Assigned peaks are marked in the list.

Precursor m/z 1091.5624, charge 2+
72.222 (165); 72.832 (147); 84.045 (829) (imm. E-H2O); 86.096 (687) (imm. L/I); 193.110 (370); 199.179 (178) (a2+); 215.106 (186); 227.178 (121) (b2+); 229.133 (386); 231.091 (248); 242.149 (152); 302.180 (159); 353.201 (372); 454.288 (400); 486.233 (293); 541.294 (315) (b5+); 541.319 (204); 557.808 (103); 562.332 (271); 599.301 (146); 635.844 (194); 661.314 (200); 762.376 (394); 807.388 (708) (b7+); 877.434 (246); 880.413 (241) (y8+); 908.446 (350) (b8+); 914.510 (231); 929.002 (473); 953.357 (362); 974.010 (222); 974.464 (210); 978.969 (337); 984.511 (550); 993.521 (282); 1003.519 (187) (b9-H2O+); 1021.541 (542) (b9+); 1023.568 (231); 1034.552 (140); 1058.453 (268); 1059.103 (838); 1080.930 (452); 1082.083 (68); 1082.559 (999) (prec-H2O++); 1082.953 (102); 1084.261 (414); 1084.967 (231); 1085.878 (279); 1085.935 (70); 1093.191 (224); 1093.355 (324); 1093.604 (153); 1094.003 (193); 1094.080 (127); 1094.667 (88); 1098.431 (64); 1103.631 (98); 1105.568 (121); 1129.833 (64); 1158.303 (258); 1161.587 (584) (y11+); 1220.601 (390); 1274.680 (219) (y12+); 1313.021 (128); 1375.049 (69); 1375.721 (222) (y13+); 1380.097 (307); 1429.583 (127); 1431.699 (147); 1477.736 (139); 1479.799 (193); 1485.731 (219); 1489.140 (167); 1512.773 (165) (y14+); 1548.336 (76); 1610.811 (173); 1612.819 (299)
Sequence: LLQADEHTLPIAADLMTSSR
How sure: probable, 90%
Modifications: none
Chemical formula: C93H156N26O32S
Calculated mass: 2181.1100 Da
Matched intensity: 30%
Bonds covered: 7 of 19
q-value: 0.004
Neutral mass: 2181.110 Da
Peptide ends: one end was not made by the enzyme
Residues the ladder does not order: Q3-D5, P10-A12, A13-R20

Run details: The enzyme used for digestion was trypsin. For these spectra the fragmentation method was CID.